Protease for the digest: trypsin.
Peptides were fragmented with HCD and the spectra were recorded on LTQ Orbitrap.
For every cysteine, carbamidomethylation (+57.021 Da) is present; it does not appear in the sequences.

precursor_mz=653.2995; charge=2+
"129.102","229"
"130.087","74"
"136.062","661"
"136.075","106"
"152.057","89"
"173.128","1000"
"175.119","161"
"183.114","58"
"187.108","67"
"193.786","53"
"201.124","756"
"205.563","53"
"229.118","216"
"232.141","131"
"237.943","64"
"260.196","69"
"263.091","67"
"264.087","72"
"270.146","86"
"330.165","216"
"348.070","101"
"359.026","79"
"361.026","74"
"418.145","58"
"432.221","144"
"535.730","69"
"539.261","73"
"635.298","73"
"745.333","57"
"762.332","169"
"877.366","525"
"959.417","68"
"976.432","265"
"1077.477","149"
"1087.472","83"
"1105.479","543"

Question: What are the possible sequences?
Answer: {"TVEVDNTDAEGR": "confident"}

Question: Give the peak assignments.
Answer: 175.119 y1; 232.141 y2; 432.221 y4; 762.332 y7; 877.366 y8; 976.432 y9; 1105.479 y10; 201.124 b2; 330.165 b3; 1087.472 y10-18; 183.114 b2-18; 173.128 a2; 229.118 int. VE

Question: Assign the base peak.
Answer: The peak at m/z 173.128 is the ion a2, which here means the first 2 residues (TV), charge 1+, minus CO.

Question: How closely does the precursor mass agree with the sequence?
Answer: That is an error of 0.0 ppm, since the calculated m/z is 653.2995.